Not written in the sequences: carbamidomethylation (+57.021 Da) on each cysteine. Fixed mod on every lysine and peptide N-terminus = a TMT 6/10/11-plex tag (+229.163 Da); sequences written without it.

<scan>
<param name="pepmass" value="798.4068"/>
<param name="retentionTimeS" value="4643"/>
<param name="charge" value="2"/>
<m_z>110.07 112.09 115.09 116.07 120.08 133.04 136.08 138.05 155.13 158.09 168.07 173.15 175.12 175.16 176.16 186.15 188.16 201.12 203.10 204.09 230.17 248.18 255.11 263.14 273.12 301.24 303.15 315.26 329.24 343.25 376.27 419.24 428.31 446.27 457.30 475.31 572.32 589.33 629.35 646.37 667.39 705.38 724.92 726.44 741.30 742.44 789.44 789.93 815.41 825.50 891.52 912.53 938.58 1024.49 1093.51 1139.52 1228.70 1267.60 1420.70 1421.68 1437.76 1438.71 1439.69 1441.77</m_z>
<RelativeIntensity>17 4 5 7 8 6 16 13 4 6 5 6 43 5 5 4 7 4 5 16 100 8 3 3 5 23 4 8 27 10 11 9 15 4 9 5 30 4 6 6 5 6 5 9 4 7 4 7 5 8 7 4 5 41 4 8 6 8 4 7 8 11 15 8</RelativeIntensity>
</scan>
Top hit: VQN(deam)GLLGCYADR
Reliability: 0.99
Mods: deamidation on N3; Monoisotopic mass: 1594.7976 Da; Precursor mass error: +0.9 ppm; Cleavages seen: 8 of 11; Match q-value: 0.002; From protein: Fc gamma binding protein (FCGBP, A0A3Q2I7S8); Position in protein: 552-563
Matched peaks:
175.12  y1+
741.30  y6+
1024.49  y9+
1139.52  y10+
329.24  b1+
457.30  b2+
572.32  b3+
629.35  b4+
742.44  b5+
912.53  b7+
1421.68  b11+
158.09  y1-NH3+
273.12  y2-NH3+
301.24  a1+
112.09  imm. R-NH3
133.04  imm. C(cam)
136.08  imm. Y
230.17  cleaved tag

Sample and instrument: Source organism: Equus caballus. Conditions of this sample: material: saliva; mixed conditions: acute abdominal disease and healthy horses with pooled internal standard. The peptides come from proteins digested with trypsin. Data were collected on Q Exactive Plus.